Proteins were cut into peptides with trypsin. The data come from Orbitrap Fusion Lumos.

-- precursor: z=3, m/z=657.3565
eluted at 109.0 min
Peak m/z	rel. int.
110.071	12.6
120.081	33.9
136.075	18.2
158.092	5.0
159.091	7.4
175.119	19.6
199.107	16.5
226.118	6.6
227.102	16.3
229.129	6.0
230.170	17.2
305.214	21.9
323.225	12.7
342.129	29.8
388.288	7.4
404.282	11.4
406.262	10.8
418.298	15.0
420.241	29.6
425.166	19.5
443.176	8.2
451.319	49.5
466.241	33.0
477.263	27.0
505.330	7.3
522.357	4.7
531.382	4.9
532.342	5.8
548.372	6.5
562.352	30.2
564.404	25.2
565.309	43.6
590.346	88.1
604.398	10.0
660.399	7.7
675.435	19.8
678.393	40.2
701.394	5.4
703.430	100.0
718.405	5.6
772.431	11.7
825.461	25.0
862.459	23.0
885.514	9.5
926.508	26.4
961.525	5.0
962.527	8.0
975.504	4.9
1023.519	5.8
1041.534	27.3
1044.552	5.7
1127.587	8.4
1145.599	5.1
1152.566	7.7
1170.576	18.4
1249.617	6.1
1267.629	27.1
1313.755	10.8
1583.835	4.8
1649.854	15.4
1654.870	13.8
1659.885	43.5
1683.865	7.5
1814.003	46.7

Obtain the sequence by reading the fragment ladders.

The neutral mass of the precursor (m/z 657.3565, 3+) is 1969.048 Da.

Here is the y series, read from the C-terminus and starting from water plus a proton (19.018):
y1 175.119: +156.101 = R
y 466.241: +291.122 = a gap that fits Q + Y (order open)
y 565.309: +99.068 = V
y 678.393: +113.084 = L/I
y 825.461: +147.068 = F
y 926.508: +101.047 = T
y 1041.534: +115.026 = D
y 1170.576: +129.042 = E
y 1267.629: +97.053 = P
The whole peptide (MH+) lies 702.43 above the last y ion, matching unidentified residues

b series from the N-terminal end, starting value H+ (1.007):
b1 420.241: +419.234 = D with the terminal +304.21
b2 477.263: +57.022 = G
b3 590.346: +113.083 = L/I
b4 703.430: +113.084 = L/I
b 1044.552: +341.122 = unidentified residues
b 1145.599: +101.047 = T

These singly charged ions give only part of the sequence: [+304.2071]-DGLLPEDTFLV[291.122]R. Any L could be I.

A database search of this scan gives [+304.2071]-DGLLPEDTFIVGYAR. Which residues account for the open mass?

291.122 = GYA (calculated 291.122)
The whole peptide comes to 1969.048 Da, against 1969.048 measured.

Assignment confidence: very strong, 99%
What each peak is: 703.43 (b4), 590.35 (b3), 565.31 (y5), 678.39 (y6), 120.08 (immonium F), 466.24 (y4), 562.35 (a3), 342.13 (PED internal), 420.24 (b1), 1041.53 (y9), 1267.63 (y11), 477.26 (b2), 926.51 (y8), 825.46 (y7), 305.21 (whole tag), 675.44 (a4), 175.12 (y1), 1170.58 (y10), 136.08 (immonium Y), 199.11 (PE-CO internal), 227.10 (PE internal), 1127.59 (b8-H2O), 443.18 (PEDT internal), 1152.57 (y10-H2O), 1249.62 (y11-H2O), 229.13 (y2-NH3), 1023.52 (y9-H2O), 1044.55 (b7), 1145.60 (b8), 158.09 (y1-NH3)